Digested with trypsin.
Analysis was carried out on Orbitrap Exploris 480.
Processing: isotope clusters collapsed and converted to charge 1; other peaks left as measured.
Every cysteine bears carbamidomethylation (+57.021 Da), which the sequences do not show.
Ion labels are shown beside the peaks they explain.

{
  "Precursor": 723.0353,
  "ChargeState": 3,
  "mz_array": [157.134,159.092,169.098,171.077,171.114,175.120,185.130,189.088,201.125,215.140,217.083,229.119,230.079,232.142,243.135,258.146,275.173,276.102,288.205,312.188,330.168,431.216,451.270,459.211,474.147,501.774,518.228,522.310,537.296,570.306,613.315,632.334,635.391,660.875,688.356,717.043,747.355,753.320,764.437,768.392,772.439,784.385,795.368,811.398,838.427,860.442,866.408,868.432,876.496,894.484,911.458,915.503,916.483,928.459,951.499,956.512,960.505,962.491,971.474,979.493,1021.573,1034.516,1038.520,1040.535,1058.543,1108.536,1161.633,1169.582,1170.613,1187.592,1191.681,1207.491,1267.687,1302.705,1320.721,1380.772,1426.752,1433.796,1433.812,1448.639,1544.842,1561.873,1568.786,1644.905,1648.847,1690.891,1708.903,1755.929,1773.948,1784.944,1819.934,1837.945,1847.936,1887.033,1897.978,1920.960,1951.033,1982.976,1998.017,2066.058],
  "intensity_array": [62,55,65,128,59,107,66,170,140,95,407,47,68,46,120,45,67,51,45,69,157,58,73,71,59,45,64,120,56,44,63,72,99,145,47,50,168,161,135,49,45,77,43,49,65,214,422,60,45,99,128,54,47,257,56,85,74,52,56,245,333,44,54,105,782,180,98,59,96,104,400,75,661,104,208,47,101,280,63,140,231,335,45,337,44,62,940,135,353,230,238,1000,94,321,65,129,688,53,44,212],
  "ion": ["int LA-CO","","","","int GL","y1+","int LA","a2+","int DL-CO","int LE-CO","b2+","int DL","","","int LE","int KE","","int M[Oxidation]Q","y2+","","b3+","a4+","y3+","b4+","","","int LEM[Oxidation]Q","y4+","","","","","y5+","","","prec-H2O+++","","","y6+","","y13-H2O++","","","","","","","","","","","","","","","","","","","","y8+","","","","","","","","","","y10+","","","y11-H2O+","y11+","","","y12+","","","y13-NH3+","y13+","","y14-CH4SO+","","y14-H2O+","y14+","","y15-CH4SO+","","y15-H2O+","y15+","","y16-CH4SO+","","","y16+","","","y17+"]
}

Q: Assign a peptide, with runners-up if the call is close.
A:
  TDLEM[Oxidation]QIEGLKEELAYLR - 0.99

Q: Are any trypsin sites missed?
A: Total missed: 1 (after K11).